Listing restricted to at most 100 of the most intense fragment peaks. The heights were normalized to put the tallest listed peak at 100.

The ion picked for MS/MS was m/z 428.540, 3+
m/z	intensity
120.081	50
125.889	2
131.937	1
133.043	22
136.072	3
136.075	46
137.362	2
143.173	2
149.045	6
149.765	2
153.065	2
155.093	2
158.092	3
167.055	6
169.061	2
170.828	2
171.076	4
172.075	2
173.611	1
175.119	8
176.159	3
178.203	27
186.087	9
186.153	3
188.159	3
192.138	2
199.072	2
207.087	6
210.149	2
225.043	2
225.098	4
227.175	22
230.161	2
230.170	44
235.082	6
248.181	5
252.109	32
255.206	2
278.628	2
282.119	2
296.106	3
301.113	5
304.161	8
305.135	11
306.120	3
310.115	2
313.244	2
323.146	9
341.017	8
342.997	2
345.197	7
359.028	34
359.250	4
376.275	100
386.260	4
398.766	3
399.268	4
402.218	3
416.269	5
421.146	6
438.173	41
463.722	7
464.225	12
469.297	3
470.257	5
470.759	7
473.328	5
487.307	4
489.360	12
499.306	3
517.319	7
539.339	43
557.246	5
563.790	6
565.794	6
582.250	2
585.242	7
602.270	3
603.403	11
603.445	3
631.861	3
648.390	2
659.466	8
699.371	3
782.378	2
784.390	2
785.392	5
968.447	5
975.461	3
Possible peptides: {"HNADFC[+57.0215]YK[+229.1629]": 0.99}
Modifications: carbamidomethylation on C6 and a TMT 6/10/11-plex tag on K8
Formula: C54[13C]4H83N14[15N]O16S
Bond coverage: 6 of 7
Organism: Mus musculus
Neutral mass: 1282.598 Da
Order not fixed by the main ion series: H1-N2
Assigned peaks: immonium F (120.081), immonium C(cam) (133.043), immonium Y (136.075), internal-NA-CO (158.092), internal-NA (186.087), whole tag (230.170), b2-NH3 (235.082), b2 (252.109), internal-NAD (301.113), b3-H2O (305.135), b3-NH3 (306.120), b3 (323.146), y1-NH3 (359.250), y1 (376.275), b4-NH3 (421.146), b4 (438.173), y2 (539.339), a5 (557.246), b5 (585.242), y3 (699.371)

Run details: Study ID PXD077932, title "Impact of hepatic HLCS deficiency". The origin of the sample is Mus musculus. The sample: run type: fraction series; material: liver; genotype: Hlcs floxed; time: 24 h fasted; tmt mix: eGFP-injected control and iCre-injected Hlcs liver knockout; fraction: 18. Proteins were proteolysed with trypsin. Instrument used: Orbitrap Fusion Lumos. Fragmentation used: HCD.